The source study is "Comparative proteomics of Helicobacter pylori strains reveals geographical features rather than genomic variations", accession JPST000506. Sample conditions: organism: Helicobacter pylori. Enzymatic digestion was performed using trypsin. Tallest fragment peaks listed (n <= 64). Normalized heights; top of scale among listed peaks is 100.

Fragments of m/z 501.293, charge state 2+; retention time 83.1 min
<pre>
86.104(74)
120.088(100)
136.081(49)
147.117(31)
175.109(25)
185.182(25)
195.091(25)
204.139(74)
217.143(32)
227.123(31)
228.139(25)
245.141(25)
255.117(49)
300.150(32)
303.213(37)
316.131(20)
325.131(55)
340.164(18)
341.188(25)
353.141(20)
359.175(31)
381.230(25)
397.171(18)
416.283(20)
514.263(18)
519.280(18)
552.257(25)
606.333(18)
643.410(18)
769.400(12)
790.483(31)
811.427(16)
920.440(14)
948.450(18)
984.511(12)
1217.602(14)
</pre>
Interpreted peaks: y_1 +K at 147.12 | y_2 +G at 204.14 | y_3 +V at 303.21 | y_4 +I at 416.28 | y_6 +NL at 643.41 | y_7 +F at 790.48 | b_3 +NPF at 359.18
Proposed peptides:
1) NPFNLIVGK, probability 0.99
Modifications: none | Formula: C47H76N12O12 | Calculated monoisotopic mass: 1000.5706 Da | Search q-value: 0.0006 | Measured neutral mass: 1000.571 Da